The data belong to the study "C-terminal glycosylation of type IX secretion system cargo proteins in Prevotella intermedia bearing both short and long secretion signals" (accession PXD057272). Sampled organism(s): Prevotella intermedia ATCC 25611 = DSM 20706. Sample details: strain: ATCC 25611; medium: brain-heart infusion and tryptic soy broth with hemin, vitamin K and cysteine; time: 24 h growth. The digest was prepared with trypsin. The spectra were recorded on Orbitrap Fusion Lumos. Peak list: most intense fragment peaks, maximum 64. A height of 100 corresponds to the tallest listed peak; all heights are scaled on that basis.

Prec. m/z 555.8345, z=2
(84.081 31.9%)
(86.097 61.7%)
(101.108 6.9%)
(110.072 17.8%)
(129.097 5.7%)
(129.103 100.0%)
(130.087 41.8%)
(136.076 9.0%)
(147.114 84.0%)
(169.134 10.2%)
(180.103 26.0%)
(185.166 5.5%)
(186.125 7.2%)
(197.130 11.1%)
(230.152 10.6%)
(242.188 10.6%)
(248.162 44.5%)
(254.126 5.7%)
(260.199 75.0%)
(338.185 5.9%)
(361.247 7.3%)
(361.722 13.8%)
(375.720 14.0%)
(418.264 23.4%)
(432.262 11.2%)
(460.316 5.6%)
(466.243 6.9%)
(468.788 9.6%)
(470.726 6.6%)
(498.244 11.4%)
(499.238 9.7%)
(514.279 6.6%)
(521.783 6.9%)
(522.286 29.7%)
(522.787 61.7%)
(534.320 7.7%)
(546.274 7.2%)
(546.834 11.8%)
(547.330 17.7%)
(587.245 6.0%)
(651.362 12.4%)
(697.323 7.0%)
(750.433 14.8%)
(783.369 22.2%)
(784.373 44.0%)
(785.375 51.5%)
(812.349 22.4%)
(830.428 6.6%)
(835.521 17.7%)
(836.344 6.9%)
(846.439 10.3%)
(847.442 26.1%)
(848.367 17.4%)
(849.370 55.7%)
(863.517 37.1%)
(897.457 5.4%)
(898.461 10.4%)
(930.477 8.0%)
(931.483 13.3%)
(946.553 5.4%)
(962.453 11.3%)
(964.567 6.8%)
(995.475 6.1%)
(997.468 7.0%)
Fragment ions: no assignments
Call: no peptide assigned